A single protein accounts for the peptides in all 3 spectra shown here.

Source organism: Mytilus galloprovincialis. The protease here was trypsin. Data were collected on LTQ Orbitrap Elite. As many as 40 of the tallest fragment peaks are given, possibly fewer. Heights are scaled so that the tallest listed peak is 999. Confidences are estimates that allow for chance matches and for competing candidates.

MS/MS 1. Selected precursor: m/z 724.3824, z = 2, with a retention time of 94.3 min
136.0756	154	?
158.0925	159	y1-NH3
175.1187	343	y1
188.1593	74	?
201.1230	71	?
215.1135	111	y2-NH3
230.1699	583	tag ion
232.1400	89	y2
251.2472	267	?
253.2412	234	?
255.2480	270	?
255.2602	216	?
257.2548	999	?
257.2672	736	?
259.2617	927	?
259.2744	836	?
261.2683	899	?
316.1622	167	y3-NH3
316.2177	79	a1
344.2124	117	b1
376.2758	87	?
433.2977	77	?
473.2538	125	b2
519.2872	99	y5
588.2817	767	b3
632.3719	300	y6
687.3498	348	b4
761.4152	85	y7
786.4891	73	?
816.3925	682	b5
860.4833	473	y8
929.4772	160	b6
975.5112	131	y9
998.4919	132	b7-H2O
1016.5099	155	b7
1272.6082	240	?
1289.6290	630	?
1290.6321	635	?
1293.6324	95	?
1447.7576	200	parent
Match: [TMT6plex]-NEDVELSVTGR [0.99]

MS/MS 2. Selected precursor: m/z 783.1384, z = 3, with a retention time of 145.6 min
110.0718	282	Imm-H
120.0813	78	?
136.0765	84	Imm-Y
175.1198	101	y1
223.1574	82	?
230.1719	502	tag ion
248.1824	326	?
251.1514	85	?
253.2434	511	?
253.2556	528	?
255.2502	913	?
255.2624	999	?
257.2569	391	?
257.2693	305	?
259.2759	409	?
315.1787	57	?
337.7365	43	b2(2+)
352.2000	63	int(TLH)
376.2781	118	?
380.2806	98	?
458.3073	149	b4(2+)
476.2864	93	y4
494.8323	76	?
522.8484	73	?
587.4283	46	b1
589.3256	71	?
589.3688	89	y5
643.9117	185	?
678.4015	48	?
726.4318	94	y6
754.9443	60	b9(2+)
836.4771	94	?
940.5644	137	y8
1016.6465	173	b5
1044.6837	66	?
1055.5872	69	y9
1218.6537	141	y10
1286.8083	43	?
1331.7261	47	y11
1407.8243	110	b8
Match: [TMT6plex]-K[TMT6plex]SLQTLYDTLHITLSR [0.99]

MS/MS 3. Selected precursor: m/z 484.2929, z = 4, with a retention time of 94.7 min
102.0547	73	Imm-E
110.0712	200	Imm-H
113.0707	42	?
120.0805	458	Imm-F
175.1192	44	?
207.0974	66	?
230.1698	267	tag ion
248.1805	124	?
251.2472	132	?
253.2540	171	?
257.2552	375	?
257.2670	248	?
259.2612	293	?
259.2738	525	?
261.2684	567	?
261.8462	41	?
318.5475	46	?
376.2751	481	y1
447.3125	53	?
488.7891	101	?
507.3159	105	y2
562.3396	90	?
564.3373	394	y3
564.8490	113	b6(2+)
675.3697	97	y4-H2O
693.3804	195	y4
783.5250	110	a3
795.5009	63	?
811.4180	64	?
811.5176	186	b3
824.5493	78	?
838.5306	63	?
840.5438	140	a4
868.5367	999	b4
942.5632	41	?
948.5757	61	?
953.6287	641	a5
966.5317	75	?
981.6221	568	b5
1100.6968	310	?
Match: [TMT6plex]-K[TMT6plex]SHGLFLEGMK[TMT6plex] [0.99]

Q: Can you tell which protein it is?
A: Uncharacterized protein (MGAL_10B083541, A0A8B6H0J3).

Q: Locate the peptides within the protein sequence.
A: NEDVELSVTGR (46-56), KSLQTLYDTLHITLSR (322-337), KSHGLFLEGMK (515-525).

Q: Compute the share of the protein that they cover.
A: Residues covered: 38; residues in the protein: 1259; coverage: 3%.